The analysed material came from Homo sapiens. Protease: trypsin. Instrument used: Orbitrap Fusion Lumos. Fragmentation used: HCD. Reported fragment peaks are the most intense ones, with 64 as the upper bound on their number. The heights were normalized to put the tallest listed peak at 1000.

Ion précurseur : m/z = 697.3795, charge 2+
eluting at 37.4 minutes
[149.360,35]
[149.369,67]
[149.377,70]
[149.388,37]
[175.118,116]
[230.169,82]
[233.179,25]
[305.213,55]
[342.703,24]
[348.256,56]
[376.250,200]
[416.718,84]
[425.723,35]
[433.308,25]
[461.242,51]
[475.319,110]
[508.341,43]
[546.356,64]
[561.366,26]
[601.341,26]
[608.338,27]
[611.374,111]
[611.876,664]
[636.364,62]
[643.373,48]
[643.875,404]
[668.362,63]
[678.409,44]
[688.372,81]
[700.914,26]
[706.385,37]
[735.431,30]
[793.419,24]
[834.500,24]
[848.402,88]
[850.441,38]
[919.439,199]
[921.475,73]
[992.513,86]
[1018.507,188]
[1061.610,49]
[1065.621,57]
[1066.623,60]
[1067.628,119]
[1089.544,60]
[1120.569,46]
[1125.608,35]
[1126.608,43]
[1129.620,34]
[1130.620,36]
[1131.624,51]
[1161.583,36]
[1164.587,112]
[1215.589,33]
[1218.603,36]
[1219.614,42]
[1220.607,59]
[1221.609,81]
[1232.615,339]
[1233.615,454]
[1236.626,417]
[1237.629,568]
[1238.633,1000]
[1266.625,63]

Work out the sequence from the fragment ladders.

The precursor's neutral mass is 1392.744 Da, given m/z 697.3795 and charge 2+.

y ladder as read from the C-terminus, with water plus a proton (19.018) as the base:
y1 175.118: +156.100 = R
y ion 601.341: +426.223 = a gap, left open
y ion 688.372: +87.031 = S
y ion 848.402: +160.030 = C(+57.02)
y ion 919.439: +71.037 = A
y ion 1018.507: +99.068 = V
Subtract the last y ion from the whole peptide (MH+): 375.24 = A with the terminal +304.21

b series (read from the N-terminus; start 1.007, a proton):
b1 376.250: +375.243 = A with the terminal +304.21
b2 475.319: +99.069 = V
b3 546.356: +71.037 = A
b4 706.385: +160.029 = C(+57.02)
b5 793.419: +87.034 = S
b6 850.441: +57.022 = G
b7 921.475: +71.034 = A
b8 992.513: +71.038 = A
b9 1120.569: +128.056 = Q
Last b -> MH+ - H2O (whole peptide): 255.17 = a gap consistent with R + V

Joining the ladders at b 1120.569 and y 175.118: 99.07 = V

Record: peptide [TMTpro]-AVAC[Carbamidomethyl]SGAAQVR, matched; mass 1392.747 Da, calculated.

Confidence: near certain, 99%
Fragment matches: 175.118 [y1 +R]; 601.341 [y6]; 688.372 [y7 +S]; 848.402 [y8 +C[Carbamidomethyl]]; 919.439 [y9 +A]; 1018.507 [y10 +V]; 376.250 [b1 +[TMTpro]-A]; 475.319 [b2 +V]; 546.356 [b3 +A]; 706.385 [b4 +C[Carbamidomethyl]]; 793.419 [b5 +S]; 850.441 [b6 +G]; 921.475 [b7 +A]; 992.513 [b8 +A]; 1120.569 [b9 +Q]; 348.256 [a1]; 305.213 [cleaved tag]